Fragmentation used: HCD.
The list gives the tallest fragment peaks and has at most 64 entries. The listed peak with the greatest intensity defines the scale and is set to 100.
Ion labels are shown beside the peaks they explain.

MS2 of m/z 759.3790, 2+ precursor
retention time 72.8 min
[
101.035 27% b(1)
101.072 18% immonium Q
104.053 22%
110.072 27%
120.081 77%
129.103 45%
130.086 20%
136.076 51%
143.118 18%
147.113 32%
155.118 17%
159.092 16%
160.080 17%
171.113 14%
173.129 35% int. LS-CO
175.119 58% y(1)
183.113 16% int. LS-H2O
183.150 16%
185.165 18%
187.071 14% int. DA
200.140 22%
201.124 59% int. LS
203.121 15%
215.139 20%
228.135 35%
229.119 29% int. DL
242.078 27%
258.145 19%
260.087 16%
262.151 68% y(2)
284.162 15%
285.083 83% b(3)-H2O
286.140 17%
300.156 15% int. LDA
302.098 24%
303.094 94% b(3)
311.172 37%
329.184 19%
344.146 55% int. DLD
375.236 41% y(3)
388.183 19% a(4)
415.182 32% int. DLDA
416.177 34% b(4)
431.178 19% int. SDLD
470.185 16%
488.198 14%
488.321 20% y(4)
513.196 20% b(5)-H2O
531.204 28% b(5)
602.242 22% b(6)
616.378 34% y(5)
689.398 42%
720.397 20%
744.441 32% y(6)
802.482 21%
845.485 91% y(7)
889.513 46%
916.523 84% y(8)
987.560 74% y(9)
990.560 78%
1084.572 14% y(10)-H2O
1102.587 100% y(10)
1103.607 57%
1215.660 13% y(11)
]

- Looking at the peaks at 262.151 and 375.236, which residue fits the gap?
  Delta = 113.085; match: leucine or isoleucine (L/I) (residue mass 113.084).

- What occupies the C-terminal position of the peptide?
  Residue: arginine (R).

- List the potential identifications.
  (+43.01)-GSDLDAATQQLLSR (99%)

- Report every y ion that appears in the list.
  y1, y2, y3, y4, y5, y6, y7, y8, y9, y10 and y11.

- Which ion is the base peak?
  Peak m/z 1102.587 -> y(10): the last 10 residues (DAATQQLLSR), charge 1+.

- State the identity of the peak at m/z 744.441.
  Ion: y(6). m/z: 744.441. Corresponds to the last 6 residues (QQLLSR), charge 1+.